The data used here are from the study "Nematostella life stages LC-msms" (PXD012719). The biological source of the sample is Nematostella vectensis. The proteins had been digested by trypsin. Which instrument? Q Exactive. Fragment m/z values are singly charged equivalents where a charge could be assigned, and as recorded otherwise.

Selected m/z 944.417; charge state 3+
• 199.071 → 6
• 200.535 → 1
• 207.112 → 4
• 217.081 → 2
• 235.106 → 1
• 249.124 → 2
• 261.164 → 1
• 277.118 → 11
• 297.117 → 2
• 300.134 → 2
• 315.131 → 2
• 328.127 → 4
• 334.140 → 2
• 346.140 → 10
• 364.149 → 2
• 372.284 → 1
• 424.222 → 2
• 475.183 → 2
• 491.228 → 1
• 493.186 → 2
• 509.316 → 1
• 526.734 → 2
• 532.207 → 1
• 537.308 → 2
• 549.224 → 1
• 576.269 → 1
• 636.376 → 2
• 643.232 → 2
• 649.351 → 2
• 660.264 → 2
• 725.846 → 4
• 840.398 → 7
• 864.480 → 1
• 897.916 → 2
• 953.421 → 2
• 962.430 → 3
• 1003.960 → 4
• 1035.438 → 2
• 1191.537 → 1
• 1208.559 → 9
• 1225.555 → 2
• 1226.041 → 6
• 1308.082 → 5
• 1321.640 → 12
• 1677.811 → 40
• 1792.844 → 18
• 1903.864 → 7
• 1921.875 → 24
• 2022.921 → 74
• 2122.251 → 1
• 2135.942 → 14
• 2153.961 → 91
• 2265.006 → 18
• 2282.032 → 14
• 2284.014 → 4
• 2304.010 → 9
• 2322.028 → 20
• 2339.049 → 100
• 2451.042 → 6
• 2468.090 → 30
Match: ESFEGQMTEDNIELGVC(+57.02)NENGFRR
Conf.: 99%
Lower-ranked matches: nothing close
Modified residues: carbamidomethylation on C17; Formula: C116H179N35O44S2; Bonds covered: 15 of 23; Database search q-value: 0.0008; From protein: Proteasome subunit alpha type (NEMVEDRAFT_v1g165493, A7S263); Measured neutral mass: 2830.229 Da
Interpreted peaks: 199.07 (b2-H2O), 207.11 (SF-CO internal), 217.08 (b2), 235.11 (SF internal), 249.12 (FE-CO internal), 277.12 (FE internal), 297.12 (EGQ-H2O internal), 315.13 (EGQ internal), 334.14 (FEG internal), 346.14 (b3-H2O), 364.15 (b3), 475.18 (b4-H2O), 526.73 (y8 2+), 532.21 (b5-H2O), 576.27 (y9 2+), 649.35 (y5), 660.26 (b6-H2O), 725.85 (y12 2+), 1035.44 (y8-NH3), 1191.54 (y10-NH3), 1208.56 (y10), 1225.56 (y21-H2O 2+), 1226.04 (y21-NH3 2+), 1308.08 (y22 2+), 1321.64 (y11), 1677.81 (y14), 1792.84 (y15), 1903.86 (y16-H2O), 1921.88 (y16), 2022.92 (y17), 2135.94 (y18-H2O), 2153.96 (y18), 2265.01 (y19-NH3), 2282.03 (y19), 2322.03 (y20-NH3), 2339.05 (y20), 2451.04 (y21-NH3), 2468.09 (y21)